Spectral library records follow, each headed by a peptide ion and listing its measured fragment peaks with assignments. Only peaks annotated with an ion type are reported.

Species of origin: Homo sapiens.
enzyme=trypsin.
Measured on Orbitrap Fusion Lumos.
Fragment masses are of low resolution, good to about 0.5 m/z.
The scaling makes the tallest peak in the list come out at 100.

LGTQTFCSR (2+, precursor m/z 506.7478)
BEGIN PEAKS
143.12:23 (a2)
157.09:21 (y1-H2O)
171.08:49 (b2)
175.11:50 (y1)
244.13:26 (a3 or y2-H2O)
262.15:43 (y2)
272.05:25 (b3)
365.11:29 (y3)
512.21:43 (y4)
613.29:100 (y5)
614.22:47 (y5 M+1)
724.31:26 (y6-NH3)
741.24:38 (y6)
842.33:25 (y7)
843.33:13 (y7 M+1)
899.38:66 (y8)
900.35:45 (y8 M+1)
END PEAKS
Posterior probability: 99%